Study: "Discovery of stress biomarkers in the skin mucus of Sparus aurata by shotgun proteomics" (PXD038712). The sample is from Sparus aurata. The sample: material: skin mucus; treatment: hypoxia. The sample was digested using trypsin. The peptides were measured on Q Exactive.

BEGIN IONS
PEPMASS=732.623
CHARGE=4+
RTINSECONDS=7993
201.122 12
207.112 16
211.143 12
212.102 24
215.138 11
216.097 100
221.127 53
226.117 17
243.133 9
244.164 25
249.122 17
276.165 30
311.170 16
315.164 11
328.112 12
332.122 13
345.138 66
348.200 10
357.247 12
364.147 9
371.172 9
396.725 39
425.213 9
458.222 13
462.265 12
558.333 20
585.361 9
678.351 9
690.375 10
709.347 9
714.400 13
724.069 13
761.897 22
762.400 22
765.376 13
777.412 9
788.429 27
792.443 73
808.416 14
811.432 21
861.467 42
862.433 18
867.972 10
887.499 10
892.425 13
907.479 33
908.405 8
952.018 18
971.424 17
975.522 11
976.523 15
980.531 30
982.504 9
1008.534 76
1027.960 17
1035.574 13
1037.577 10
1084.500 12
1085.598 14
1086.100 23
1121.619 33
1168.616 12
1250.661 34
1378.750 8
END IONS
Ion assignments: a2 221.127 | internal GPA 226.117 | b2 249.122 | y6^2 348.200 | b3 364.147 | internal C[Carbamidomethyl]PL 371.172 | y7^2 396.725 | y5 558.333 | y21^3 724.069 | y14^2 761.897 | y14^2 M+1 762.400 | y22^3 777.412 | y7 792.443 | y15^2 811.432 | y16^2 867.972 | y8 907.479 | y18^2 952.018 | y19^2 980.531 | y9 1035.574 | y21^2 1085.598 | y21^2 M+1 1086.100
Peptide candidates:
1. TFDSFC[Carbamidomethyl]PLGPALVTTDAVKDPHNLGVR | very strong
Mods: carbamidomethylation on C6 | Intensity explained: 36% | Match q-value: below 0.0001 | Source protein: Fumarylacetoacetate hydrolase domain containing 2A (FAHD2A, A0A671U587) | Residues: 236-262 | Taxon: Sparus aurata
Probably mixed in: TLHVEEVVPNVIEPSFGIGR, 3+, precursor 731.39. Ions: b2 215.138 | b6 709.347 | b7 808.416 | y8 862.433 | y9 975.522